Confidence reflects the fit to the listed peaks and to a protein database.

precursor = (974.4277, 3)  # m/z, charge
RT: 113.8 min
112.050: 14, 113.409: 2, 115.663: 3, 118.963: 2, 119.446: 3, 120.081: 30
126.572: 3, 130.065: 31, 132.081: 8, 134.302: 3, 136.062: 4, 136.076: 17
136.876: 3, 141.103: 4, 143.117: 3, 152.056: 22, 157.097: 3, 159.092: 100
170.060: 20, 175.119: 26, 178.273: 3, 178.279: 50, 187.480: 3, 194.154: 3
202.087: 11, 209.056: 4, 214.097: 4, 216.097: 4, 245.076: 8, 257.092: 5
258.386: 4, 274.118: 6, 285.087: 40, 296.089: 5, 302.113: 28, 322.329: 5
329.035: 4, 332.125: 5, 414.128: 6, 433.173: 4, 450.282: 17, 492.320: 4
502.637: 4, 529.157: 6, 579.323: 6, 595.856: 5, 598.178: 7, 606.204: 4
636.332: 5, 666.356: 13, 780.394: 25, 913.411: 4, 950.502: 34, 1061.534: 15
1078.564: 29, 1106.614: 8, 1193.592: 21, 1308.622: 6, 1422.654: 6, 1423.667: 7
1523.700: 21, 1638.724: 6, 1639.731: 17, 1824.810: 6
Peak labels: 120.081 (imm(F)), 159.092 (imm(W)), 175.119 (y1), 216.097 (TN internal), 245.076 (DE internal), 274.118 (a2), 302.113 (b2), 450.282 (y3), 579.323 (y4), 666.356 (y5), 780.394 (y6), 950.502 (y8), 1061.534 (y9-NH3), 1078.564 (y9), 1193.592 (y10), 1308.622 (y11), 1422.654 (y12), 1423.667 (y12 isotope), 1523.700 (y13), 1638.724 (y14), 1824.810 (y15)
Best candidate: WDEDSFFGLWDTNDDQGLNSEFKR, 99%
Error: +1.2 ppm; Intensity explained: 53%; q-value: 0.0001; Protein: YLP motif-containing protein 1 (Ylpm1, Q9R0I7); Residues: 816-839; Protein's organism: Mus musculus; Precursor neutral mass: 2920.261 Da; Order not shown by the fragments: W1-D2, E3-L9, G17-L18, F22-K23

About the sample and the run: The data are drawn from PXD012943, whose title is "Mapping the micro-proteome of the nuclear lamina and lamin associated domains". The biological material was derived from Mus musculus. Peptides were generated by digestion with trypsin. The measurements used LTQ Orbitrap as the mass spectrometer and HCD for fragmentation.